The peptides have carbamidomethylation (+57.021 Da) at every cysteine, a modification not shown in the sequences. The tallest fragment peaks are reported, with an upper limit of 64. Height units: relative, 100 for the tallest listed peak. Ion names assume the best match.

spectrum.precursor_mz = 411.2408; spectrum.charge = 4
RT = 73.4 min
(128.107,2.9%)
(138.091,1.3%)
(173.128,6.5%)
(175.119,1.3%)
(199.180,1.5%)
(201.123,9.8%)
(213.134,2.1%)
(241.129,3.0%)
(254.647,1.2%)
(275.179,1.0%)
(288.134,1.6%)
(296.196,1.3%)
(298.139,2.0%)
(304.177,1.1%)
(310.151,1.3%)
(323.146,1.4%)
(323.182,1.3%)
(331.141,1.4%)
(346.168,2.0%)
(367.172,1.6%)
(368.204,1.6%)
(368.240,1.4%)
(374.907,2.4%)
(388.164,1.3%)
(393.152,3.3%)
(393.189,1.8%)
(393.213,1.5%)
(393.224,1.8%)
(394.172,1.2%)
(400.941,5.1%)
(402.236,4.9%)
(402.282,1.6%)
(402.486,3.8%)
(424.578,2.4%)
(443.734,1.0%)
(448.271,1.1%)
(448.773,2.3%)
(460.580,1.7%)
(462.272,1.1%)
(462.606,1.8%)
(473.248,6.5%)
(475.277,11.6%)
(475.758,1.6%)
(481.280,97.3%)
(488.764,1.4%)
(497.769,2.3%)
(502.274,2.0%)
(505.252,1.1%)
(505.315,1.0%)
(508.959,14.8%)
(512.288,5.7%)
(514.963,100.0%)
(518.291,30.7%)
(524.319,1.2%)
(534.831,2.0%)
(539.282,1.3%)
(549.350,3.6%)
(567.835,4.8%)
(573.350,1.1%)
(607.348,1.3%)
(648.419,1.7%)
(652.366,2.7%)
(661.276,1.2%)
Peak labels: 402.282: y3, 549.350: y4, 275.179: y4++, 648.419: y5, 524.319: y9++, 567.835: y10++, 424.578: y11+++, 462.272: y12+++, 481.280: y13+++, 514.963: y14+++, 201.123: b2, 254.647: b5++, 497.769: b10++, 488.764: b10-H2O++, 173.128: a2, 462.606: y12+++ iso1
Peptide call: VTGLHSGTLQVFVRK
Assignment confidence: 99%
Modified residues: none; Mass error: -1.3 ppm; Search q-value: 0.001; Taxon: Mus musculus

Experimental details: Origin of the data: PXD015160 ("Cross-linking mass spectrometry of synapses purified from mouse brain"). Sample source (organism): Mus musculus. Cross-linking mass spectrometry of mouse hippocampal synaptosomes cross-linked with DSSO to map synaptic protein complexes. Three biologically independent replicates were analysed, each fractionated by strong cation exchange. Sample details: material: hippocampal synaptosomes; treatment: DSSO cross-linking. The peptides result from digestion with trypsin. Measured on LTQ Orbitrap (CID).